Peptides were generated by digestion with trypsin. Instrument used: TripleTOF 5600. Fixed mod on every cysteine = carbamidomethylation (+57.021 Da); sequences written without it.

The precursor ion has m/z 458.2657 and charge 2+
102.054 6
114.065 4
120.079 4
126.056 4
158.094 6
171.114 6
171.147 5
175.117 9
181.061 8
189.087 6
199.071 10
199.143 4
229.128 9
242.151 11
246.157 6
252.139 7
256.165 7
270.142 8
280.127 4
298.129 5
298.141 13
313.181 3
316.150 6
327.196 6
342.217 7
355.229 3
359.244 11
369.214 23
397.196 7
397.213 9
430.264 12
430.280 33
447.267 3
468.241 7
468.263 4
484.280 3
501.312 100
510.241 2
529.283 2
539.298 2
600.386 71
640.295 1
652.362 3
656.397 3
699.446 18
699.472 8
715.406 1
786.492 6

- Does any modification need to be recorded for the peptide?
  Negative.

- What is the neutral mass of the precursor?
  M = (m/z − 1.00728) × 2 = 914.517 Da.

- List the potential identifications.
  ESVVAALAR
Confidence in the match: 0.99

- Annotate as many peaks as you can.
  102.05 (a1+), 158.09 (y1-NH3+), 171.11 (VA internal), 171.15 (VV-CO internal), 175.12 (y1+), 189.09 (a2+), 199.07 (b2-H2O+), 199.14 (VV internal), 229.13 (y2-NH3+), 242.15 (VAA internal), 246.16 (y2+), 256.17 (AAL internal), 298.14 (b3-H2O+), 316.15 (b3+), 342.22 (y3-NH3+), 355.23 (VAAL internal), 359.24 (y3+), 397.21 (b4-H2O+), 430.28 (y4+), 468.24 (b5-H2O+), 484.28 (y5-NH3+), 501.31 (y5+), 539.30 (b6-H2O+), 600.39 (y6+), 652.36 (b7-H2O+), 699.45 (y7+), 786.49 (y8+)

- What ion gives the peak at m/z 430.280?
  Peak at m/z 430.280, assigned y4+: the last 4 residues (ALAR), charge 1+.

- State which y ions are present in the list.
  y1, y2, y3, y4, y5, y6, y7 and y8.

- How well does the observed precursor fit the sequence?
  From the calculated m/z, 458.2665, an error of -1.8 ppm follows.